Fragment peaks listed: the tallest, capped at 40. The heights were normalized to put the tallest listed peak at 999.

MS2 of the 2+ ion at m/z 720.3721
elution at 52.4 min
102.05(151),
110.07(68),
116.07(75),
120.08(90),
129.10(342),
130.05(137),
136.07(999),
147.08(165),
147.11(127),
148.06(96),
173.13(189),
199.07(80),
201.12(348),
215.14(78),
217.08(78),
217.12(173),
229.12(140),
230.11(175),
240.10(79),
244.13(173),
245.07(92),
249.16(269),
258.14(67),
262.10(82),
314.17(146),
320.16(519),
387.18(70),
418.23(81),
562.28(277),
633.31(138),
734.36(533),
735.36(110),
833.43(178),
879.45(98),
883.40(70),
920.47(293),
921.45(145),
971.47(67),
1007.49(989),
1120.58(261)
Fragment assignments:
147.11 → y(1)
418.23 → y(4)
562.28 → y(6)
633.31 → y(7)
734.36 → y(8)
833.43 → y(9)
920.47 → y(10)
1007.49 → y(11)
1120.58 → y(12)
320.16 → b(3)
258.14 → y(2)-18
129.10 → a(2)
173.13 → internal IS-28
201.12 → internal IS
230.11 → internal TAG
102.05 → E immonium
136.07 → Y immonium
Leading candidate: GVYISSVTAGSAAEK (prob. 99%)
Modified residues: none; Molecular formula: C62H102N16O23; Mass error: -0.5 ppm; Intensity explained: 69%; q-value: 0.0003; Source protein: Trypsin-like serine protease (GXM18_24065, A0ABX6JHZ1); Position in protein: 382-396; Protein's organism: Blautia producta; Observed mass: 1438.730 Da; Residues whose order the peaks leave open: G1-Y3, G10-S11, A12-E14

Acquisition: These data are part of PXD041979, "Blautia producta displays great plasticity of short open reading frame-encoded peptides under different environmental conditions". Material from Blautia producta ATCC 27340 = DSM 2950 was analysed. Peptides were produced with trypsin as the protease. Fragmentation: HCD.